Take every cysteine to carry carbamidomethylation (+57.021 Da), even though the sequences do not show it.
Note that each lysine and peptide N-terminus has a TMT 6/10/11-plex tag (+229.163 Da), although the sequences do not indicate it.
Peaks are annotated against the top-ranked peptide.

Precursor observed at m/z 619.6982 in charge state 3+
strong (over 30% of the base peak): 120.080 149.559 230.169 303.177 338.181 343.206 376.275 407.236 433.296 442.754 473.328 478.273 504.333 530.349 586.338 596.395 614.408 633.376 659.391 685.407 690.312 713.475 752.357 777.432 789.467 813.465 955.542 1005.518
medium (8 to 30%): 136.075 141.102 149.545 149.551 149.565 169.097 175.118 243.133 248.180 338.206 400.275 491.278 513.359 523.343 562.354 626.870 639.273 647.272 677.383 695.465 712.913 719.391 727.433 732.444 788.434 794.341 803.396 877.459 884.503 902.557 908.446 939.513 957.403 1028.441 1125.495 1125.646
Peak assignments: 376.275: y1+ +K, 433.296: y2+ +G, 504.333: y3+ +A, 633.376: y4+ +E, 732.444: y5+ +V, 789.467: y6+ +G, 902.557: y7+ +L, 491.278: y13+++, 586.338: b4+, 685.407: b5+ +V, 813.465: b6+ +Q, 884.503: b7+ +A, 955.542: b8+ +A, 1125.646: b10+ +LG, 777.432: y14-NH3++, 230.169: intact tag
Peptide call: GVAEVQAALGVEAGK (very high, 99%)
Molecular formula: C76[13C]8H143N19[15N]2O25 | Calculated mass: 1856.0773 Da | Mass error: -2.4 ppm | Matched intensity: 35% | Cleavages seen: 12 of 14 | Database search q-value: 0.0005 | Protein's organism: Chaetomium thermophilum | Neutral mass: 1856.073 Da

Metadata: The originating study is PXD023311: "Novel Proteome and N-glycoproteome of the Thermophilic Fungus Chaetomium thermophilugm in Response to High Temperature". Source species: Thermochaetoides thermophila. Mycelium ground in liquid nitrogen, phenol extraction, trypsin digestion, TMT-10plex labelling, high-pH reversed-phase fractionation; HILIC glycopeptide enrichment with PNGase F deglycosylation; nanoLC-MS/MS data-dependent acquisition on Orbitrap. The sample: strain: CGMCC 3.17990; material: mycelium; medium: CCM medium; time: 3 days growth; temperature: 30, 50 and 55 °C mixed in one TMT set; fraction: 5. Digested with trypsin. Fragment spectra were generated by HCD and measured on Q Exactive Plus.